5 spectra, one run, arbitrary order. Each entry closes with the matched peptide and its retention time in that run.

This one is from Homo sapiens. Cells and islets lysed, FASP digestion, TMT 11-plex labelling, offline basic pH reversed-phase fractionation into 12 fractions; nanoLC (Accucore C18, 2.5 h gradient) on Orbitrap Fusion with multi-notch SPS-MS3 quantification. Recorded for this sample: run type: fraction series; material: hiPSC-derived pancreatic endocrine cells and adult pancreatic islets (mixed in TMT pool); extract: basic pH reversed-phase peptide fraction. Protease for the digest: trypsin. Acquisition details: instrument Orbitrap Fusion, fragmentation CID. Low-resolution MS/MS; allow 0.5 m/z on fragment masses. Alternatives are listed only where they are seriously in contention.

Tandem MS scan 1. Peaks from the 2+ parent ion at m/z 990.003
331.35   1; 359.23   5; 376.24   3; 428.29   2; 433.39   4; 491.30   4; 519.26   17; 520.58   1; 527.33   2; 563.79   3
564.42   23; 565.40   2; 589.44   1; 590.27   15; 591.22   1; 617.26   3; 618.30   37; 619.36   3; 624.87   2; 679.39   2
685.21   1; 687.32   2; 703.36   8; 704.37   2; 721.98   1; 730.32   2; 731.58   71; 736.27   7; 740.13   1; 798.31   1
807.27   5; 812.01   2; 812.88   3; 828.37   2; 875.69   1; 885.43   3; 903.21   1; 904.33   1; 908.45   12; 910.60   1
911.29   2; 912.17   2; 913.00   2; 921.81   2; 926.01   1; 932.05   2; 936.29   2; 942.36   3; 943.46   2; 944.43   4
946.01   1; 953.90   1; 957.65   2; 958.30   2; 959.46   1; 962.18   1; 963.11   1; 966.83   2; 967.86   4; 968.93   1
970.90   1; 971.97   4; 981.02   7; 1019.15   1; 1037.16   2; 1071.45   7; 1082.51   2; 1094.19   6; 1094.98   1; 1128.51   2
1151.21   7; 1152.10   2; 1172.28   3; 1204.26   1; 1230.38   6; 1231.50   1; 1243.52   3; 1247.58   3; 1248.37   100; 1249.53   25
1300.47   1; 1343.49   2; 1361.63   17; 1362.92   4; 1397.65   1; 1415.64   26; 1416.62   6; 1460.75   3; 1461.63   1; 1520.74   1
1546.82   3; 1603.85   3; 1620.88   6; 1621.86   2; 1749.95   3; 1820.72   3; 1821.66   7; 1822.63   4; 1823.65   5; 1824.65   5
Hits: {"(+229.16)-EC(+57.02)VLPGGETAGDMGK(+229.16)": "99%"}
Fragment matches: 1248.37 is y11, 618.30 is b3, 1415.64 is b12, 1249.53 is y11 iso1, 564.42 is y3, 1361.63 is y12, 519.26 is b2, 590.27 is a3, 908.45 is y7, 703.36 is a4, 981.02 is parent-H2O^2, 1071.45 is b8, 736.27 is y5, 1620.88 is y14, 1416.62 is b12 iso1, 807.27 is y6, 491.30 is a2, 433.39 is y2, 1546.82 is b13, 1243.52 is b10, 619.36 is b3 iso1, 1460.75 is y13, 885.43 is b6, 942.36 is b7, 376.24 is y1, 565.40 is y3 iso1, 679.39 is y4, 624.87 is y11^2, 1621.86 is y14 iso1, 943.46 is b7 iso1, 1461.63 is y13 iso1
Retention time: 63.5 min

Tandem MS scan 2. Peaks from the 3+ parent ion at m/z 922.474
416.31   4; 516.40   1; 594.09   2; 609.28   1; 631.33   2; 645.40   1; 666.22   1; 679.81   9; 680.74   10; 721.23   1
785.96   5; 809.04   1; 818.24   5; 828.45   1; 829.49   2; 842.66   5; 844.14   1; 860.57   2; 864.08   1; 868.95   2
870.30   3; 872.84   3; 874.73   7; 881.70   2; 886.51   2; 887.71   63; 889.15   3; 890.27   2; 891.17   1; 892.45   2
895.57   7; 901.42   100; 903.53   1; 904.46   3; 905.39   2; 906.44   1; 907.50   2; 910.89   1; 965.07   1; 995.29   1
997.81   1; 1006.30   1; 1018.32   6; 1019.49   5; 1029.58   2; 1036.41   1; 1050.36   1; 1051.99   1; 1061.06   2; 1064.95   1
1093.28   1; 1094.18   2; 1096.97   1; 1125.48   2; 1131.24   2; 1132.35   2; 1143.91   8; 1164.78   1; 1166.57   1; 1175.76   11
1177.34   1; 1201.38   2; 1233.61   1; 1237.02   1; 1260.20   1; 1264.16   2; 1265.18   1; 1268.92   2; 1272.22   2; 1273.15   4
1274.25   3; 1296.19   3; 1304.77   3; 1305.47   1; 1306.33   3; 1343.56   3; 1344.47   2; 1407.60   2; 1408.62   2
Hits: {"(+229.16)-ADGTGPTK(+229.16)GDM(+15.99)EIPFEEVLER": "99%"}
Fragment matches: 1175.76 is y19^2, 679.81 is b10^2, 874.73 is b13^2, 818.24 is b12^2, 416.31 is b2, 904.46 is y7-NH3, 1296.19 is b20^2, 1061.06 is b16^2, 905.39 is y7-NH3 iso1
Retention time: 124.2 min

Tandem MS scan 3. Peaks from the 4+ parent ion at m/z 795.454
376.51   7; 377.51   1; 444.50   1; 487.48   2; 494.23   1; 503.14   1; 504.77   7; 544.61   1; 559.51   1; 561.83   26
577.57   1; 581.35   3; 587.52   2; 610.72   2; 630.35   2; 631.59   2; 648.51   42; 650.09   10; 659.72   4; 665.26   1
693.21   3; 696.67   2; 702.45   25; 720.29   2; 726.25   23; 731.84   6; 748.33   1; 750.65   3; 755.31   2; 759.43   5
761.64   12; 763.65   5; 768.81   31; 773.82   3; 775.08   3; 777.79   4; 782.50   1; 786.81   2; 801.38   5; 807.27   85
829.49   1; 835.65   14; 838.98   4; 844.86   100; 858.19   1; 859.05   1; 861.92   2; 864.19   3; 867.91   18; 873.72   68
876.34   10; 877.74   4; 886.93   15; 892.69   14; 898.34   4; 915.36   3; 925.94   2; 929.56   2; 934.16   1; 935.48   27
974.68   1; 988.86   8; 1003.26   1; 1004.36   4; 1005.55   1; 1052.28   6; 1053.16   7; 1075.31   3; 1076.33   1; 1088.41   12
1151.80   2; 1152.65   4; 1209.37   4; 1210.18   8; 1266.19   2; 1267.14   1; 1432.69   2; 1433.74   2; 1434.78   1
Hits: {"(+229.16)-K(+229.16)SEK(+229.16)PLENGTGFQAQDISGQK(+229.16)": "99%"}
Fragment matches: 844.86 is b17^3, 807.27 is b16^3, 873.72 is b18^3, 648.51 is y4, 768.81 is b15^3, 935.48 is b20^3, 702.45 is b13^3, 726.25 is b14^3, 867.91 is b18-H2O^3, 886.93 is b10^2, 892.69 is b19^3, 1088.41 is b14^2, 761.64 is y5, 988.86 is b12^2, 376.51 is y1, 877.74 is b10-H2O^2, 1152.65 is b15^2, 750.65 is b7^2, 915.36 is b11^2, 581.35 is b4^2, 631.59 is y4-NH3, 377.51 is y1 iso1
Retention time: 59.1 min

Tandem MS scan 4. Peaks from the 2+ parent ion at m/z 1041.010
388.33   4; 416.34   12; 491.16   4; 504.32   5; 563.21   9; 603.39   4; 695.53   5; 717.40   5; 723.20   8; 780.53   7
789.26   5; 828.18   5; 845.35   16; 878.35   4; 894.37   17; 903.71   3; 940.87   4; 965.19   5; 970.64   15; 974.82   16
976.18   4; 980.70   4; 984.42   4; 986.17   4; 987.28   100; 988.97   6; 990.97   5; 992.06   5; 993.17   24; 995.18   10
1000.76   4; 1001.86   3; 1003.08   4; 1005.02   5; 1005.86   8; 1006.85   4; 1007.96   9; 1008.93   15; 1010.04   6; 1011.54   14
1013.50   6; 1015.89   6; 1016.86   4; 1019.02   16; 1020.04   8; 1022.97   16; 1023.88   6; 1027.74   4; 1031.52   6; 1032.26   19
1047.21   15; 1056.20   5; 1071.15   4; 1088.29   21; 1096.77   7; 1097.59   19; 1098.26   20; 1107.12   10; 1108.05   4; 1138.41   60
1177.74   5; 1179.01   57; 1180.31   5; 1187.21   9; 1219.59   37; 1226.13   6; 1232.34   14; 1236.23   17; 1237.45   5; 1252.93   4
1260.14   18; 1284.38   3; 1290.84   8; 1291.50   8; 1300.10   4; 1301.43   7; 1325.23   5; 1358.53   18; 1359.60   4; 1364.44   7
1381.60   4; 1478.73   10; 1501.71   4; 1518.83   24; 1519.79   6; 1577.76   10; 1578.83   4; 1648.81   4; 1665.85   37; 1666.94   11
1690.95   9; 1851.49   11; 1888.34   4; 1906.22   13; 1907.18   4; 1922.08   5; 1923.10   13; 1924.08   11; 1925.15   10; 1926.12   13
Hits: {"(+229.16)-WFC(+57.02)GNVNEQNVLSER": "99%"}
Fragment matches: 1219.59 is b8-NH3, 1665.85 is y14, 993.17 is b6, 1518.83 is y13, 1088.29 is y9, 1358.53 is y12, 1236.23 is b8, 894.37 is b5, 845.35 is y7, 416.34 is b1, 1666.94 is y14 iso1, 1478.73 is b10, 1577.76 is b11, 563.21 is b2, 1690.95 is b12, 723.20 is b3, 1301.43 is y11, 1364.44 is b9, 1519.79 is y13 iso1, 717.40 is y6, 504.32 is y4, 1359.60 is y12 iso1, 1501.71 is y13-NH3, 603.39 is y5, 388.33 is a1, 1578.83 is b11 iso1
Retention time: 102.8 min

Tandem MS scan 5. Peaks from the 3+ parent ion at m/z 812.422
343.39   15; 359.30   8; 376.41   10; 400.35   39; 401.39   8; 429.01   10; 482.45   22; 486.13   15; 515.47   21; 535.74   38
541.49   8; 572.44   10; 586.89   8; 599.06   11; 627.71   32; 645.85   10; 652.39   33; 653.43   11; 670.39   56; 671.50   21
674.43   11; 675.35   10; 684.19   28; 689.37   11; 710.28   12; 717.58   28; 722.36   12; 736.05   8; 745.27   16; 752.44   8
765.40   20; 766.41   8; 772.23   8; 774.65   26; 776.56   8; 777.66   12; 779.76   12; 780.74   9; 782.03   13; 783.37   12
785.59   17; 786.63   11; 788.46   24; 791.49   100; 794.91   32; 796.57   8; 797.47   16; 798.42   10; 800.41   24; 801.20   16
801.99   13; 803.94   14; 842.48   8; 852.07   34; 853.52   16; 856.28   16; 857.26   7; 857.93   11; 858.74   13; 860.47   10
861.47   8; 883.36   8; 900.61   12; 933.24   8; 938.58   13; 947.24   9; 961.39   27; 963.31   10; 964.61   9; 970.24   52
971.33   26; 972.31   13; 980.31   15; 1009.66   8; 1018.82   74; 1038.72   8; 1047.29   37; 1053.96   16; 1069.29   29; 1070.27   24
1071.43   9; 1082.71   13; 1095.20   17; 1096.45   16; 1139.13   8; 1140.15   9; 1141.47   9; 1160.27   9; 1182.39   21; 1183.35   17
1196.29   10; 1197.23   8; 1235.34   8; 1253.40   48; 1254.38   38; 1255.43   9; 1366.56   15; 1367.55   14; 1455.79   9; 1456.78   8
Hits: {"(+229.16)-LPTEWNVLGTDQSLHDAGPR": "99%"}
Fragment matches: 1018.82 is b16^2, 670.39 is b4 or b10^2, 970.24 is b6, 1253.40 is y12, 400.35 is y4, 1254.38 is y12 iso1, 1047.29 is y19^2, 852.07 is y8, 652.39 is y6, 627.71 is y12^2, 1069.29 is b7, 971.33 is b6 iso1, 1070.27 is b7 iso1, 1182.39 is b8, 765.40 is y7, 1183.35 is b8 iso1, 1095.20 is y10, 1053.96 is b17^2, 856.28 is b5, 1366.56 is y13, 980.31 is y9, 1367.55 is y13 iso1, 1082.71 is b18^2, 653.43 is y6 iso1, 1196.29 is y11, 963.31 is y9-NH3, 1455.79 is b11, 766.41 is y7 iso1, 401.39 is y4 iso1, 1456.78 is b11 iso1, 1197.23 is y11 iso1, 857.26 is b5 iso1
Retention time: 130.3 min